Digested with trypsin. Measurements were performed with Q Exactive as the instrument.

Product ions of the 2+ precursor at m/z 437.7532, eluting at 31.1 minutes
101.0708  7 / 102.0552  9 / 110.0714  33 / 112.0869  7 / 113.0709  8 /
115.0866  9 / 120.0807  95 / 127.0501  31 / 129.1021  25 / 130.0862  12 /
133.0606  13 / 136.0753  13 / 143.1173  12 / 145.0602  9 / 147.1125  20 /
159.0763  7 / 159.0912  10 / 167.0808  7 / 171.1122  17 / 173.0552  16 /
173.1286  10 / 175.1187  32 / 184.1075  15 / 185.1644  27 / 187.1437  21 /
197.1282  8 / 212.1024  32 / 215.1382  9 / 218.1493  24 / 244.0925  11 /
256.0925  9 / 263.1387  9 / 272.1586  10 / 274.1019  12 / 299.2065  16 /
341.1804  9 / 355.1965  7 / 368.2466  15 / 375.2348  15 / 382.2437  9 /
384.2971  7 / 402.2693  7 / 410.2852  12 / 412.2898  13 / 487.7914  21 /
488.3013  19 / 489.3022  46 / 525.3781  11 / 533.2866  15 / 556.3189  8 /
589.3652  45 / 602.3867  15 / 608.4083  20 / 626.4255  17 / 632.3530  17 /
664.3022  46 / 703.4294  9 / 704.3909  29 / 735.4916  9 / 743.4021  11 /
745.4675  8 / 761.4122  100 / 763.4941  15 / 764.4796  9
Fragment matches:
y_1 +R: 175.1187
y_3 +TV: 375.2348
y_5 +TL: 589.3652
y_6 +D: 704.3909
y_7 +G: 761.4122
b_2 +IG: 171.1122
y_7-H2O: 743.4021
a_2: 143.1173
GDT-H2O internal: 256.0925
GDT internal: 274.1019
immonium R-NH3: 112.0869
Assignment: IGDTLTVR (secure)
Modifications: none; Elemental formula: C37H67N11O13; Precursor mass error: -0.2 ppm; Matched intensity: 25%; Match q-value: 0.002; Observed mass: 873.492 Da